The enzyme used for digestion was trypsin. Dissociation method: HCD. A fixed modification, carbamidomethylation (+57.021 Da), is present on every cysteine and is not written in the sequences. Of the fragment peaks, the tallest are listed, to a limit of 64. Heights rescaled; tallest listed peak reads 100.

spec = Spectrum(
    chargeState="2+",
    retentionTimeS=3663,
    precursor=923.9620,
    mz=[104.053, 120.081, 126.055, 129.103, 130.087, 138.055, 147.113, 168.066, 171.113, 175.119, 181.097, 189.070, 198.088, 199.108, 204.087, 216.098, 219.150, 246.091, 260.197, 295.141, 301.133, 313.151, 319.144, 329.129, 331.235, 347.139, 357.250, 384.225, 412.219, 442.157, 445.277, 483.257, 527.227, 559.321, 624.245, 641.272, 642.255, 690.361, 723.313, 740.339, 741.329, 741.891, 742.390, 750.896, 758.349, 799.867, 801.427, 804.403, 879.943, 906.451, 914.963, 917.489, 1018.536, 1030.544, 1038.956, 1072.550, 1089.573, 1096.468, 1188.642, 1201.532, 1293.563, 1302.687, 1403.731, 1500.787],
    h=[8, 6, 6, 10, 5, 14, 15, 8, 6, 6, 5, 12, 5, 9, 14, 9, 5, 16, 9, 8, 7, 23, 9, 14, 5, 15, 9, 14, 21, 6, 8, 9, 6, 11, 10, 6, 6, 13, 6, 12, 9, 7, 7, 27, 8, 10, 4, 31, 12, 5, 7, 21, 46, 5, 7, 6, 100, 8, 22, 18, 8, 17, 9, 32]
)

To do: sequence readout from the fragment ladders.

Precursor: m/z 923.9620; charge: 2+; neutral mass: 1845.909 Da.

From a start of water plus a proton (19.018), the y ions read from the C-terminal end:
y1 147.113: +128.095 = K
y2 260.197: +113.084 = L/I
y3 331.235: +71.038 = A
y4 445.277: +114.042 = N
y5 559.321: +114.044 = N
y6 690.361: +131.040 = M
y7 804.403: +114.042 = N
y8 917.489: +113.086 = L/I
y9 1018.536: +101.047 = T
y10 1089.573: +71.037 = A
y11 1188.642: +99.069 = V
y12 1302.687: +114.045 = N
y13 1403.731: +101.044 = T
y14 1500.787: +97.056 = P
Remainder from the last y ion to MH+: 346.13 = a gap that may be C(+57.02) + W (this step gives no order)

b ions, from the N-terminus, starting at a proton (1.007):
b2 189.070: +188.063 = a gap that may be G + M, or S + T (this step gives no order)
b3 246.091: +57.021 = G
b4 347.139: +101.048 = T
b 758.349: +411.210 = an open gap

The steps fix [gap 188.063]GTPTNVATLNMNNALK, where a mass stands for residues that they leave open. I and L are not distinguished.

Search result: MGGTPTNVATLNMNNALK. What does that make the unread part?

MG accounts for the 188.063 gap (calc. 188.062).
Its calculated mass is 1845.908 Da, and the precursor gives 1845.909.

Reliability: 99%
Assigned peaks: y10 = 1089.57; y9 = 1018.54; y14 = 1500.79; y7 = 804.40; y14^2 = 750.90; int PTN = 313.15; y11 = 1188.64; y8 = 917.49; int PTNV = 412.22; y12 = 1302.69; b3 = 246.09; y1 = 147.11; b4 = 347.14; b4-H2O = 329.13; y6 = 690.36; b2 = 189.07; b8-H2O = 740.34; y5 = 559.32; y1-H2O = 129.10; b8-NH3 = 741.33; int PTNVA = 483.26; y2 = 260.20; y13 = 1403.73; int TN = 216.10; a4 = 319.14; int TP = 199.11; int PTN-H2O = 295.14; b8 = 758.35; y4 = 445.28; imm(M) = 104.05; parent-H2O^2 = 914.96; y14-NH3^2 = 742.39; y14-H2O^2 = 741.89; b6-H2O = 527.23; int VA = 171.11; y10-NH3 = 1072.55; b7-NH3 = 642.26; b7-H2O = 641.27; y3 = 331.24; int TN-H2O = 198.09; int TP-H2O = 181.10; y1-NH3 = 130.09; y15^2 = 801.43